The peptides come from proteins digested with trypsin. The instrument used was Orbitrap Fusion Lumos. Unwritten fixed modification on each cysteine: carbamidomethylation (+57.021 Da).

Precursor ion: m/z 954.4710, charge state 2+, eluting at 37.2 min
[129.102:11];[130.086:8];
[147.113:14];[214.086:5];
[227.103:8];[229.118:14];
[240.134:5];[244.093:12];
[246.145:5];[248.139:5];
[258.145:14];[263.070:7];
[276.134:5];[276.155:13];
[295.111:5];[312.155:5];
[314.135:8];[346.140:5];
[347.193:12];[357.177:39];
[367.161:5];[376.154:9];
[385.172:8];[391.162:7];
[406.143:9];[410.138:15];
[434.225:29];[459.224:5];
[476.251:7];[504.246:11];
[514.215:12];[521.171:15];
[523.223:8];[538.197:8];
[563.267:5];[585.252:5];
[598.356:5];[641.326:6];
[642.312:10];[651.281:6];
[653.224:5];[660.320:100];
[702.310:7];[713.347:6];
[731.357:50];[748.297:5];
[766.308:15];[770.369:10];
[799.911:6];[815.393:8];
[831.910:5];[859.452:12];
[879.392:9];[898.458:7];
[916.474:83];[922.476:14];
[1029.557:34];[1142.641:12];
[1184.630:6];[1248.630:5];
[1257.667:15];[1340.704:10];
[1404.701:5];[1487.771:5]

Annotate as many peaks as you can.
147.113 y1 +K | 276.155 y2 +E | 347.193 y3 +A | 434.225 y4 +S | 563.267 y5 +E | 660.320 y6 +P | 731.357 y7 +A | 859.452 y8 +K | 916.474 y9 +G | 1029.557 y10 +I | 1142.641 y11 +L | 1257.667 y12 +D | 1404.701 y13 +M[Oxidation] | 229.118 b2 +LD | 357.177 b3 +Q | 504.246 b4 +F | 651.281 b5 +M[Oxidation] | 766.308 b6 +D | 879.392 b7 +L | 1248.630 b11 | 129.102 y1-H2O | 130.086 y1-NH3 | 258.145 y2-H2O | 642.312 y6-H2O | 713.347 y7-H2O | 898.458 y9-H2O | 1340.704 y13-CH4SO | 1487.771 y14-CH4SO | 831.910 y15-NH3(2+) | 702.310 b6-CH4SO | 748.297 b6-H2O | 815.393 b7-CH4SO | 1184.630 b11-CH4SO | 476.251 a4 | 922.476 parent-CH4SO(2+) | 227.103 PE internal | 244.093 DQ internal | 248.139 QF-CO internal | 263.070 M[Oxidation]D internal | 276.134 QF internal | 295.111 FM[Oxidation] internal | 314.135 PES internal | 376.154 M[Oxidation]DL internal | 385.172 APES internal | 391.162 DQF internal | 410.138 FM[Oxidation]D internal | 514.215 PESAE internal | 523.223 FM[Oxidation]DL internal | 538.197 DQFM[Oxidation] internal

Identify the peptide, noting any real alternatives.
LDQFM[Oxidation]DLIGKAPESAEK, firm, 99%

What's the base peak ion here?
The peak at m/z 660.320 belongs to y6, i.e. the last 6 residues (PESAEK), charge 1+.

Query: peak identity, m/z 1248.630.
At m/z 1248.630 the ion is b11, which denotes the first 11 residues (LDQFMDLIGKA), charge 1+.